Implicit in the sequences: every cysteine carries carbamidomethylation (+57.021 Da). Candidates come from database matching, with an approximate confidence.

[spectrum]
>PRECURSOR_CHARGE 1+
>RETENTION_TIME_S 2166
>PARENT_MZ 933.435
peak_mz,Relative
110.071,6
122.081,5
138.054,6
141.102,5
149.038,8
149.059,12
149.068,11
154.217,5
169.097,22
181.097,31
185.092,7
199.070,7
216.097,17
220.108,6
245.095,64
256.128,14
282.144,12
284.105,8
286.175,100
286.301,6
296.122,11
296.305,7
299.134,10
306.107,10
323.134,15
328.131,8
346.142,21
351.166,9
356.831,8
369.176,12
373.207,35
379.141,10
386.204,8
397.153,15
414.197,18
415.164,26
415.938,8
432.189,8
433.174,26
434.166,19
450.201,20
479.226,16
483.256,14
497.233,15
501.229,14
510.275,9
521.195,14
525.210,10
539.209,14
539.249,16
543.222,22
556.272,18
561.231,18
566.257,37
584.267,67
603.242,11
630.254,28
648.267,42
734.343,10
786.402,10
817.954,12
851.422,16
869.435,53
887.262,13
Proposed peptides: {"M[Oxidation]PTSQSPAV": "99%"}
Elemental formula: C38H64N10O15S | Cleavages seen: 6 of 8 | Protein's organism: Homo sapiens
Matched peaks: 286.175 [y3]; 373.207 [y4]; 786.402 [y8]; 245.095 [b2]; 346.142 [b3]; 433.174 [b4]; 561.231 [b5]; 648.267 [b6]; 483.256 [y5-H2O]; 181.097 [b2-CH4SO]; 282.144 [b3-CH4SO]; 369.176 [b4-CH4SO]; 415.164 [b4-H2O]; 497.233 [b5-CH4SO]; 543.222 [b5-H2O]; 584.267 [b6-CH4SO]; 630.254 [b6-H2O]; 869.435 [parent-CH4SO]; 256.128 [internal SPA]; 414.197 [internal PTSQ]; 501.229 [internal PTSQS]

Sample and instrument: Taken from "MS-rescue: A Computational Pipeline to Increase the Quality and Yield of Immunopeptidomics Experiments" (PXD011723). Organism of origin: Homo sapiens. Protease digestion: not performed. Instrument used: Orbitrap Fusion Lumos.